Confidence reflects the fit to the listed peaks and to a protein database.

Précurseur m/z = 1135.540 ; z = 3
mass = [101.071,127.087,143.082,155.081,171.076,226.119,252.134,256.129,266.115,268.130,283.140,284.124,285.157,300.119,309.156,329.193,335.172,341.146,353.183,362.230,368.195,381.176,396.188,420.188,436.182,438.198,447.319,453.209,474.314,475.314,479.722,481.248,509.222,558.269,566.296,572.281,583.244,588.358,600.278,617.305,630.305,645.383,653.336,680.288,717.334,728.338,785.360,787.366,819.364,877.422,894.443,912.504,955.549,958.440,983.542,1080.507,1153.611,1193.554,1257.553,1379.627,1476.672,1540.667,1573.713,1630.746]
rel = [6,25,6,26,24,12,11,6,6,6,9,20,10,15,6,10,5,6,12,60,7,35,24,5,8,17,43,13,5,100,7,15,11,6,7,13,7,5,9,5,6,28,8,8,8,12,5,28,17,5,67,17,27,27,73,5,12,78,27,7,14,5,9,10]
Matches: {"[iTRAQ8plex]-GLP[Oxidation]GPP[Oxidation]GAP[Oxidation]GPQGFQGPPGEP[Oxidation]GEP[Oxidation]GASGPM[Oxidation]GPR": "30%", "[iTRAQ8plex]-GLP[Oxidation]GPP[Oxidation]GAP[Oxidation]GPQGFQGPPGEP[Oxidation]GEP[Oxidation]GASGP[Oxidation]MGPR": "10%"}
Measured neutral mass: 3403.598 Da
Peak annotations for the first candidate:
ion	m/z
immonium Q	101.071
int(GPP)	252.134
int(P[Oxidation]GP)	268.130
int(GPQ)	283.140
int(PGE)	284.124
int(GEP[Oxidation])	300.119
int(GPPG)	309.156
y3+	329.193
b1+	362.230
int(P[Oxidation]GPP[Oxidation])	381.176
int(P[Oxidation]GPQ)	396.188
int(P[Oxidation]GPP[Oxidation]G)	438.198
a2+	447.319
int(P[Oxidation]GPQG)	453.209
b2+	475.314
y10++	479.722
int(PQGFQ)	558.269
b3+	588.358
int(P[Oxidation]GPQGF)	600.278
y6+	630.305
b4+	645.383
y7-CH4SO+	653.336
y7+	717.334
y17-CH4SO++	787.366
y17++	819.364
y10-CH4SO+	894.443
b7+	912.504
a8+	955.549
y10+	958.440
b8+	983.542
y12-CH4SO+	1080.507
b10+	1153.611
y13-CH4SO+	1193.554
y13+	1257.553
y16-CH4SO+	1476.672
y16+	1540.667
y17-CH4SO+	1573.713
y18-CH4SO+	1630.746

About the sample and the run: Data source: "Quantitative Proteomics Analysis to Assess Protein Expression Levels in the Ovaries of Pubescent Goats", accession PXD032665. Sample origin: Capra hircus. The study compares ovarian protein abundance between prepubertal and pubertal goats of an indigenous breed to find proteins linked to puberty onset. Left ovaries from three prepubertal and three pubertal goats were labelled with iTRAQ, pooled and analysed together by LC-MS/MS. Experimental condition: strain: Anhui white goat; material: ovary; itraq mix: prepubertal and pubertal ovaries. Protease for the digest: trypsin. The mass spectrometer was Q Exactive HF.